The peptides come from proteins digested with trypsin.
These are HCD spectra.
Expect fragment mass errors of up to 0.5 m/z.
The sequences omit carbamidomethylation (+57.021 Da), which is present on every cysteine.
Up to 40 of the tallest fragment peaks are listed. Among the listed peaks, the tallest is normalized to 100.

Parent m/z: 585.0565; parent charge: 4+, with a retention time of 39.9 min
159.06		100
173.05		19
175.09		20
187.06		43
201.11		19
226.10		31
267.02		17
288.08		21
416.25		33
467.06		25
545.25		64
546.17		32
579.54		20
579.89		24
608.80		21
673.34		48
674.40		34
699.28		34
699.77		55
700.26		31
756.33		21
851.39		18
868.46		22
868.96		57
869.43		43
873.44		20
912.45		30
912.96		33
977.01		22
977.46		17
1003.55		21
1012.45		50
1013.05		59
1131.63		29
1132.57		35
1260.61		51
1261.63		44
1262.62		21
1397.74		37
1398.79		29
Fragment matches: 175.09: y1 +R; 288.08: y2 +L; 416.25: y3 +Q; 545.25: y4 +E; 673.34: y5 +K; 873.44: y7 +SL; 1131.63: y9 +EE; 1260.61: y10 +E; 1397.74: y11 +H; 699.77: y11++; 756.33: y12++ +L; 868.46: y14++ +PQ; 579.54: y14+++; 912.45: y15++ +S; 1012.45: y17++ +AE; 1261.63: y10 M+1; 1398.79: y11 M+1
Likeliest peptide: KSVAESPQLHEEESLKEQLR
ID confidence: 0.99
Mods: none
Chemical formula: C99H165N29O36
Calculated mass: 2336.1972 Da
Precursor mass error: -0.1 ppm
Share of listed intensity explained: 44%
Bonds covered: 13 of 19
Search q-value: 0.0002
Precursor neutral mass: 2336.197 Da